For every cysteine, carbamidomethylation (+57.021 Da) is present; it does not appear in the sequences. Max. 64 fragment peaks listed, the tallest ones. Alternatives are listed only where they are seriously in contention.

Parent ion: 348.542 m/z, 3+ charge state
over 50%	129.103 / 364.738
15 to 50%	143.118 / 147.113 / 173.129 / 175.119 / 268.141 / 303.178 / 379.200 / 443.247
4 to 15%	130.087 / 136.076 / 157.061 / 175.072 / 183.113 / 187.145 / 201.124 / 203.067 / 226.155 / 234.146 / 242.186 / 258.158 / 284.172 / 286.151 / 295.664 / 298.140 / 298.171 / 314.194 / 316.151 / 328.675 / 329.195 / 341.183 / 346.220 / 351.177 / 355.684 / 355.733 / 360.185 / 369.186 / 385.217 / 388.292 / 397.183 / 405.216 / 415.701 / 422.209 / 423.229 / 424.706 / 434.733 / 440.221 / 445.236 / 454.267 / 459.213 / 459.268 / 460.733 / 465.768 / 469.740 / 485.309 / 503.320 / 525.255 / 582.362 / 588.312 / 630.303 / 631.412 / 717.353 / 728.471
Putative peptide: ISDPKDLKK (very high, 99%)
Chemical formula: C46H82N12O15; Explained intensity: 44%; Bond coverage: 7 of 8; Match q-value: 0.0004; Source protein: Protein disulfide-isomerase A5 (Pdia5, Q921X9); Position in protein: 31-39; Organism: Mus musculus; Precursor neutral mass: 1042.604 Da; Residues the ladder does not order: L7-K8
What each peak is:
129.10: y1-18
130.09: y1-17
147.11: y1
173.13: a2
183.11: b2-18
201.12: b2
298.14: b3-18
316.15: b3
341.18: DPK internal
355.73: y6-18^2
364.74: y6^2
388.29: y3
454.27: PKDL internal
465.77: y8^2
485.31: y4-18
503.32: y4
582.36: PKDLK internal
631.41: y5
728.47: y6

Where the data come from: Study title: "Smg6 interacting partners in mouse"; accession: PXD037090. The sample under study is from Mus musculus. Sample details: material: testis lysate; treatment: immunoprecipitation with anti-SMG6. Protein digestion was performed with trypsin. For these measurements the instrument was LTQ Orbitrap Elite and fragmentation was done by HCD.